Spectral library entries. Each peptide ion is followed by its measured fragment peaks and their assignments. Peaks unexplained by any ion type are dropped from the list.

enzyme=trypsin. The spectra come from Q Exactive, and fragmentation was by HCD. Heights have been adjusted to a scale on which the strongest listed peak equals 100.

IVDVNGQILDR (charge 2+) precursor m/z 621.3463
86.0963:100(imm. L/I) 175.1188:18(y1+)
185.1647:53(a2+) 187.1075:9(int VD-CO)
213.1596:19(b2+) 214.1190:5(int VN)
215.1028:5(int VD) 328.1865:21(b3+)
403.2321:5(y3+) 701.3930:12(y6+)
815.4370:28(y7+) 914.5087:11(y8+)
1012.5104:5(y9-NH3+) 1029.5321:44(y9+)
1128.5975:6(y10+)
Posterior probability: 0.99

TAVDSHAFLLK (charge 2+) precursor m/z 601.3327
84.0808:26(imm. K-NH3) 86.0964:55(imm. L/I)
110.0713:10(imm. H) 120.0813:10(imm. F)
129.1026:30(y1-H2O+) 130.0865:21(y1-NH3+)
145.0972:100(a2+) 147.1127:47(y1+)
173.0921:94(b2+) 260.1969:16(y2+)
272.1594:6(b3+) 408.2414:13(y7++)
411.1599:10(int DSHA) 443.2013:6(int SHAF)
465.7557:12(y8++) 515.2894:23(y9++)
520.3488:15(y4+) 550.8073:11(y10++)
591.3848:14(y5+) 682.3186:8(b7+)
728.4421:9(y6+) 815.4751:17(y7+)
829.3735:8(b8+) 930.5054:31(y8+)
942.4637:8(b9+) 1029.5667:18(y9+)
Posterior probability: 0.99

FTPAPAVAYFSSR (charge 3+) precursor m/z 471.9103
120.0808:77(imm. F) 136.0758:100(imm. Y)
141.1024:34(int PA-CO) 169.0973:64(int PA)
175.1190:18(y1+) 207.1133:18(int AY-CO)
221.1283:46(a2+) 235.1066:9(int AY)
245.1251:11(y2-NH3+) 249.1230:22(b2+)
268.1656:25(int PAV) 337.1871:37(int PAPA)
339.2027:19(int APAV) 349.1828:50(y3+)
417.2137:10(b4+) 436.2550:15(int PAPAV)
496.2516:90(y4+) 507.2906:12(int PAPAVA)
585.2997:15(b6+) 659.3140:74(y5+)
730.3523:63(y6+) 829.4210:21(y7+)
900.4537:10(y8+) 997.5103:16(y9+)
Posterior probability: 0.99

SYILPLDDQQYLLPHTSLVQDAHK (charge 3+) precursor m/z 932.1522
211.1441:6(int LP) 223.1076:58(a2+)
235.1201:6(int PH) 251.1023:100(b2+)
284.1717:6(y2+) 326.1710:7(int PLD)
355.2084:10(y3+) 364.1859:76(b3+)
441.1983:10(int PLDD) 477.2730:5(b4+)
598.2938:7(y5+) 616.8200:13(y11++)
897.4827:9(y8+) 998.5341:11(y9+)
1159.6057:22(y20++) 1214.6456:8(y11-H2O+)
1232.6381:82(y11+) 1345.7281:19(y12+)
1458.8262:10(y13+) 1621.8788:9(y14+)
Posterior probability: 0.99